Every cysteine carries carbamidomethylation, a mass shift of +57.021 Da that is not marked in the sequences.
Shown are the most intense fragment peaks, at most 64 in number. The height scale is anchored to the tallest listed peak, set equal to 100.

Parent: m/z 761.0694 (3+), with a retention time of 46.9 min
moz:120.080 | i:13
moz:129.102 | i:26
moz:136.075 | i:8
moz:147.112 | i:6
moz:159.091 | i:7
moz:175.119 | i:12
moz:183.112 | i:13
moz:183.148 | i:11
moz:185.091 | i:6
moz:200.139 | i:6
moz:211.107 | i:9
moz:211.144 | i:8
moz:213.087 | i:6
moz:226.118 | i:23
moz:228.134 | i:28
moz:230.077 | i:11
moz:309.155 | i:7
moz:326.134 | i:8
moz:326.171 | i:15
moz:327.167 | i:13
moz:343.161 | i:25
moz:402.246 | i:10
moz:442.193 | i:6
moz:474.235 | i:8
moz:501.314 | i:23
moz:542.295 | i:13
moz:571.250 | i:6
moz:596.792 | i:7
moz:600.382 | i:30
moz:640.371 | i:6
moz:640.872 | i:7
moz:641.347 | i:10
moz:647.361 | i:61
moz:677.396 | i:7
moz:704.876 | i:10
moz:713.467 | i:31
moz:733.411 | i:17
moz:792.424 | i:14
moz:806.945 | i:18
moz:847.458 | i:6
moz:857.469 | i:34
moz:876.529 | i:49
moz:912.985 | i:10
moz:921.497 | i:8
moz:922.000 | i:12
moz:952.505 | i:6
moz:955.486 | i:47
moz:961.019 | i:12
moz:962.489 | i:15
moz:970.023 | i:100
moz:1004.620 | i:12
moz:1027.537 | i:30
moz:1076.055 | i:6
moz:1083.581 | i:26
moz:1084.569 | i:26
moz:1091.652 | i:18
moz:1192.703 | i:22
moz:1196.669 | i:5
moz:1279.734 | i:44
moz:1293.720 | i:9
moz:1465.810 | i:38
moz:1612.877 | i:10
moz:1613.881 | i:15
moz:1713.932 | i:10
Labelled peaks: y1 = 175.119; y3 = 402.246; y4 = 501.314; y5 = 600.382; y6 = 713.467; y7 = 876.529; y8 = 1004.620; y9 = 1091.652; y10 = 1192.703; y11 = 1279.734; y11^2 = 640.371; y12 = 1465.810; y12^2 = 733.411; y13 = 1612.877; y13^2 = 806.945; y14 = 1713.932; y14^2 = 857.469; y15^2 = 921.497; y16^2 = 970.023; y17^2 = 1027.537; b2 = 228.134; b3 = 343.161; y15-NH3^2 = 912.985; y16-H2O^2 = 961.019; y18-NH3^2 = 1076.055; b2-NH3 = 211.107; b3-NH3 = 326.134; a2 = 200.139; internal-DP-CO = 185.091; internal-DP = 213.087; internal-PQ = 226.118; internal-ND = 230.077; internal-PQT-H2O = 309.155; internal-PQT = 327.167; internal-DPQT = 442.193; internal-PQTF = 474.235; F immonium = 120.080; Y immonium = 136.075; W immonium = 159.091; y11^2 13C = 640.872; y15^2 13C = 922.000; y13 13C = 1613.881
Candidates, best first:
- INDPQTFWSTSKYLVVQVR: 99%
Chemical formula: C105H161N27O30 | Monoisotopic mass: 2280.1903 Da | Precursor mass error: -1.7 ppm | Bond coverage: 16 of 18 | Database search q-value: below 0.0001 | Precursor neutral mass: 2280.186 Da | Residues the ladder does not order: I1-N2, Q17-V18
Apparently also in the isolation window: IDPLKYDLLFER/2 at m/z 761.42, with b3 = 326.171; y5 = 677.396; y6 = 792.424; y7 = 955.486; y8 = 1083.581; y9 = 1196.669; y10 = 1293.720

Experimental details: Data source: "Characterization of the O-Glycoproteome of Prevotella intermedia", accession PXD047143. Sample organism: Prevotella intermedia ATCC 25611 = DSM 20706. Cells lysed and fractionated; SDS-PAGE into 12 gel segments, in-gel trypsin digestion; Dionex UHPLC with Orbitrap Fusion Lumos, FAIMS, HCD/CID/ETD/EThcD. The sample: strain: ATCC 25611. The sample was digested using trypsin. Note that the instrument was Orbitrap Fusion Lumos.